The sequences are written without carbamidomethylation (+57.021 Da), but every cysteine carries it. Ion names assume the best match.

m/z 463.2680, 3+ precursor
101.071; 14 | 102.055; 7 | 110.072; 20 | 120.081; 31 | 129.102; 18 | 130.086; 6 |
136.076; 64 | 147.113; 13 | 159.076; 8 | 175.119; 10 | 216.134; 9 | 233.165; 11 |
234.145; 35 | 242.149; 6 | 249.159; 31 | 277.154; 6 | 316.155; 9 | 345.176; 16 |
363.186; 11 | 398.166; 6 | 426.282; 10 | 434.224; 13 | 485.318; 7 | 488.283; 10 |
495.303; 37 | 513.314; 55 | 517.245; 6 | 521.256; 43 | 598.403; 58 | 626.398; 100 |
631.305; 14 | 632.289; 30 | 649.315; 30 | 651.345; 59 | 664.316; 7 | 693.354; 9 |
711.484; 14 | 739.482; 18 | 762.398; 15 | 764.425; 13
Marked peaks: 147.11 [y1], 234.15 [y2], 363.19 [y3], 434.22 [y4], 521.26 [y5], 649.32 [y6], 762.40 [y7], 426.28 [b4], 513.31 [b5], 626.40 [b6], 739.48 [b7], 129.10 [y1-H2O], 130.09 [y1-NH3], 216.13 [y2-H2O], 345.18 [y3-H2O], 631.31 [y6-H2O], 632.29 [y6-NH3], 316.16 [y6-H2O^2], 495.30 [b5-H2O], 485.32 [a5], 598.40 [a6], 711.48 [a7], 159.08 [internal SA], 242.15 [internal LQ], 101.07 [imm Q], 102.06 [imm E]
Candidate: RGIVSLLQSAESK
Reliability: almost certain
PTMs: none; Formula: C59H106N18O20; Calculated monoisotopic mass: 1386.7831 Da; Mass error: -0.7 ppm; Matched intensity: 68%; Stretches of unproven order: R1-V4

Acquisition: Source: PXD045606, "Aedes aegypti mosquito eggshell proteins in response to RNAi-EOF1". Material from Aedes aegypti aegypti was analysed. Experimental condition: material: eggshell from mature ovarian follicles; extract: 6 M guanidine hydrochloride extraction, gel band; time: 4 days after blood meal. Proteins were cut into peptides with trypsin. Tandem mass spectra were obtained on Q Exactive Plus.